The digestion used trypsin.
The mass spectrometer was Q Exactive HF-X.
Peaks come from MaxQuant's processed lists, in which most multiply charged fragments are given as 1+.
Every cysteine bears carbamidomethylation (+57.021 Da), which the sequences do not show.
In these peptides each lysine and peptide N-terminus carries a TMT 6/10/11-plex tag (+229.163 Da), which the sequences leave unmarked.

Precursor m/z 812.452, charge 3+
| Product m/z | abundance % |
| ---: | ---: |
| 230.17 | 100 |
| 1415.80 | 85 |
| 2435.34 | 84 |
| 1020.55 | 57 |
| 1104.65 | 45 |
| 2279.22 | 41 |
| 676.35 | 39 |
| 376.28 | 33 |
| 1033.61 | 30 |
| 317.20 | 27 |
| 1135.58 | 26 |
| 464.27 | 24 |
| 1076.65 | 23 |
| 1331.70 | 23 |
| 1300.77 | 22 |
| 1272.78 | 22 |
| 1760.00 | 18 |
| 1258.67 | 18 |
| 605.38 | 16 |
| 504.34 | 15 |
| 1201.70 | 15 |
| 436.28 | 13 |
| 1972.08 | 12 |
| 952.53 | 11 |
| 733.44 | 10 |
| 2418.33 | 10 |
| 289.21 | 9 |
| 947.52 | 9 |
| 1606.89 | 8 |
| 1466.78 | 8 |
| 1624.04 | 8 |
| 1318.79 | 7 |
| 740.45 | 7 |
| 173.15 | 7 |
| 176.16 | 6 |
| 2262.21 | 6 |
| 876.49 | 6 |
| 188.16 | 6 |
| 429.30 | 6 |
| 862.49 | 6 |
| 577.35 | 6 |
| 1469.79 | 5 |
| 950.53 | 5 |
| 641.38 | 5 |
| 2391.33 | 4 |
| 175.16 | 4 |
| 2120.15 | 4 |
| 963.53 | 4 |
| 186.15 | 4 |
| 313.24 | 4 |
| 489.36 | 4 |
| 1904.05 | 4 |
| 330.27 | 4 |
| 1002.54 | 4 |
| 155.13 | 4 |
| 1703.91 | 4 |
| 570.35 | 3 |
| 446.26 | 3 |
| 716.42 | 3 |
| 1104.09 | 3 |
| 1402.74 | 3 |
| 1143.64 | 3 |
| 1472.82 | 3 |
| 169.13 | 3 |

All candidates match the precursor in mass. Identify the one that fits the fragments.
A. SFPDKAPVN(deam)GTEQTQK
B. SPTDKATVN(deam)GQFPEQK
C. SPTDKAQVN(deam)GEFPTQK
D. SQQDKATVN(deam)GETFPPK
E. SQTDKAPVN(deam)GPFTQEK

Best fit: A
Looking at matched b and y ions, we get 21 for A, 3 for B, 4 for C, 3 for D and 2 for E.

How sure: 99%
Annotation: 230.17 tag ion | 289.21 a1 | 317.20 b1 | 376.28 y1 | 429.30 internal-KA | 436.28 a2 | 446.26 b2-H2O | 464.27 b2 | 504.34 y2 | 570.35 internal-PDK | 605.38 y3 | 641.38 internal-PDKA | 676.35 b4 | 716.42 y4-NH3 | 733.44 y4 | 862.49 y5 | 963.53 y6 | 1002.54 y7-H2O | 1020.55 y7 | 1033.61 b5 | 1076.65 a6 | 1104.65 b6 | 1135.58 y8 | 1201.70 b7 | 1272.78 a8 | 1300.77 b8 | 1331.70 y10 | 1402.74 y11 | 1415.80 b9 | 1472.82 b10 | 1760.00 y12 | 1972.08 y14 | 2435.34 p